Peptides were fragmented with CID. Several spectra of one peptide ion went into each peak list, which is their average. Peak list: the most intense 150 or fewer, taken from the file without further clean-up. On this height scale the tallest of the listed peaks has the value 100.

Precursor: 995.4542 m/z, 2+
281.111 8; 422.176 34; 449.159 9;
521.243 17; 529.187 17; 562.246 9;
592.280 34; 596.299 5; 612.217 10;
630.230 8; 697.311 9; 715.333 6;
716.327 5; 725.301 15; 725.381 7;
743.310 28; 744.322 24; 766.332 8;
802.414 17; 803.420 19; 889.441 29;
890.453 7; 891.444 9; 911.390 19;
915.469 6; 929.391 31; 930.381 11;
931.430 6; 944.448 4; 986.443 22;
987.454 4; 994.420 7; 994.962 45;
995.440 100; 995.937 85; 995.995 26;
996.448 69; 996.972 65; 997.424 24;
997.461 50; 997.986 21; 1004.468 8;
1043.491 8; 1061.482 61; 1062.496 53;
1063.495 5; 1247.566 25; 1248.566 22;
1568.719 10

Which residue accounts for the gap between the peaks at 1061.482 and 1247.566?
A gap of 186.084 fits tryptophan (W), residue mass 186.079.

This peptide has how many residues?
17 amino acid residues.

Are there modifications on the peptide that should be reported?
Yes. To report: carbamidomethylation on C16.

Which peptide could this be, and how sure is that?
YSYDTLWGDSPIAVSC[Carbamidomethyl]R
Chance of being right: 0.99

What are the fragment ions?
y3 = 422.176, y4 = 521.243, y5 = 592.280, y7 = 802.414, y8 = 889.441, y9 = 1004.468, y10 = 1061.482, y11 = 1247.566, b4 = 529.187, b5 = 630.230, b6 = 743.310, b7 = 929.391, b14 = 1568.719, y10-18 = 1043.491, b5-18 = 612.217, b6-18 = 725.301, b7-18 = 911.390, p^2+ = 995.440, b6 13C = 744.322, y8 13C = 890.453, b7 13C = 930.381, p^2+ 13C = 995.937, p^2+ 13C2 = 996.448, y10 13C = 1062.496, y10 13C2 = 1063.495, y11 13C = 1248.566

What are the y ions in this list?
y3, y4, y5, y7, y8, y9, y10 and y11.

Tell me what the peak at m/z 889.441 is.
That's y8 at m/z 889.441, in other words the last 8 residues (SPIAVSCR), charge 1+.

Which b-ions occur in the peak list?
b4, b5, b6, b7 and b14.